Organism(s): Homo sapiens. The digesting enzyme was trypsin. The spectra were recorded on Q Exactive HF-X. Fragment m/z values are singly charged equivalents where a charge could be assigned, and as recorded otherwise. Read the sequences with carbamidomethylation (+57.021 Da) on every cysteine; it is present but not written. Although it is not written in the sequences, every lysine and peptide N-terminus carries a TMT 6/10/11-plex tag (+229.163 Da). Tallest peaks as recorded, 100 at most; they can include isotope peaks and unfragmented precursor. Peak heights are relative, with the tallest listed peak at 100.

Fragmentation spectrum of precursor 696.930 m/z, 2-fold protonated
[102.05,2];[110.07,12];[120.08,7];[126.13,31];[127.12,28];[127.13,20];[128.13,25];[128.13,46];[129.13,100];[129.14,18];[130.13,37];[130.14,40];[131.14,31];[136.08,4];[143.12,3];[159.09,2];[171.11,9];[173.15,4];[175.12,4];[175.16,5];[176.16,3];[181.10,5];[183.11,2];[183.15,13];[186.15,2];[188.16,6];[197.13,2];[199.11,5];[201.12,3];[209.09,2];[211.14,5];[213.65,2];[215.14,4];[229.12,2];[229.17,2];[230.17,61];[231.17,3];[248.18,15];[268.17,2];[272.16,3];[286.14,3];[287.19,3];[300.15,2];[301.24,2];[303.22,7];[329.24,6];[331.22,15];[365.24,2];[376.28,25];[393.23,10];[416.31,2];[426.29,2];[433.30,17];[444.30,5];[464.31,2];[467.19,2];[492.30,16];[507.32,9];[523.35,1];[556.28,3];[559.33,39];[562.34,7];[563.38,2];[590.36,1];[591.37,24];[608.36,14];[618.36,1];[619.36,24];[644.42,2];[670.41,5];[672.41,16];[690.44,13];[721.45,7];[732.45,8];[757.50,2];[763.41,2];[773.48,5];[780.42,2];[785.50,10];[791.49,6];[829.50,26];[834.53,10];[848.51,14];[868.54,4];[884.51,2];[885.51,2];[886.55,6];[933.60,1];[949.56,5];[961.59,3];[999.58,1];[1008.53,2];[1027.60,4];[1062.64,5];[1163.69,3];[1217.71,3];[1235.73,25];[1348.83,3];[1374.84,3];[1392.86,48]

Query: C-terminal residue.
Lysine (K).

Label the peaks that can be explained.
376.28 y1, 507.32 y2, 608.36 y3, 721.45 y4, 834.53 y5, 949.56 y6, 1062.64 y7, 331.22 b1, 444.30 b2, 559.33 b3, 672.41 b4, 785.50 b5, 886.55 b6, 426.29 b2-H2O, 868.54 b6-H2O, 999.58 b7-H2O, 303.22 a1, 416.31 a2, 644.42 a4, 757.50 a5, 1392.86 precursor, 230.17 tag ion, 126.13 tag reporter, 127.12 tag reporter, 127.13 tag reporter, 128.13 tag reporter, 128.13 tag reporter, 129.13 tag reporter, 129.14 tag reporter, 130.13 tag reporter, 130.14 tag reporter, 131.14 tag reporter, 231.17 tag ion 13C

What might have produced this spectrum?
TLDLLTMK
Confidence: 99%

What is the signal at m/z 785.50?
That's b5 at m/z 785.50, in other words the first 5 residues (TLDLL), charge 1+.

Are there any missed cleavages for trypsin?
No missed cleavages.

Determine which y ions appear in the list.
y1, y2, y3, y4, y5, y6 and y7.